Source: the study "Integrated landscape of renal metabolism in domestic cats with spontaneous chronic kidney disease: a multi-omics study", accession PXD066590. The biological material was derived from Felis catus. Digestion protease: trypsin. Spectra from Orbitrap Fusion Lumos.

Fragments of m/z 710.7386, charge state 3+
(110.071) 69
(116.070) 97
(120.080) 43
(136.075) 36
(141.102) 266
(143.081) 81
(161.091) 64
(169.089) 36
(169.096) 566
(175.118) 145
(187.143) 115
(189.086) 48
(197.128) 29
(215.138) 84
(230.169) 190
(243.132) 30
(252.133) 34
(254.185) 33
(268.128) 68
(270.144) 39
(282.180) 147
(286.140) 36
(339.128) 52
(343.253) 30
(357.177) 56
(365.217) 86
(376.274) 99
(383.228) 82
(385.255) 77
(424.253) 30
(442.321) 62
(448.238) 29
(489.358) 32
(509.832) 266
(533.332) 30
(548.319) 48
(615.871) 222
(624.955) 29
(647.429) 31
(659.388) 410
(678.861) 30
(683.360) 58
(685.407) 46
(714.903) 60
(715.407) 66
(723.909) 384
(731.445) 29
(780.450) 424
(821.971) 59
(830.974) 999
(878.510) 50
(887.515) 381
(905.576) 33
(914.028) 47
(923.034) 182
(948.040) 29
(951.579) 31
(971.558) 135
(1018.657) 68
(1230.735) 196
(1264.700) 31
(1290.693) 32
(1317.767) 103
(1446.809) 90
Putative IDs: {"STPAITLESPDIK(+229.16)YPLR": "99%"}
Modifications: a TMT 6/10/11-plex tag on K13; Calculated mass: 2129.1935 Da; Mass error: +0.2 ppm; Measured neutral mass: 2129.194 Da; Stretches of unproven order: S1-T2, P10-D11, P15-L16
Annotated peaks: 136.075 (Y immonium), 141.102 (int. PA-CO), 161.091 (a2), 169.096 (int. PA), 175.118 (y1), 187.143 (int. IT-CO), 189.086 (b2), 197.128 (int. IT-H2O), 215.138 (int. IT), 230.169 (cleaved tag), 243.132 (int. LE), 252.133 (int. TPA-H2O), 268.128 (b3-H2O), 270.144 (int. TPA), 282.180 (int. PAI), 286.140 (b3), 357.177 (b4), 383.228 (int. TPAI), 385.255 (y3), 509.832 (y6++), 548.319 (y4), 615.871 (y8++), 659.388 (y9++), 714.903 (y10-H2O++), 715.407 (y10-H2O++ M+1), 723.909 (y10++), 780.450 (y11++), 821.971 (y12-H2O++), 830.974 (y12++), 878.510 (y13-H2O++), 887.515 (y13++), 905.576 (y5), 914.028 (y14-H2O++), 923.034 (y14++), 971.558 (y15++), 1018.657 (y6), 1230.735 (y8), 1317.767 (y9), 1446.809 (y10)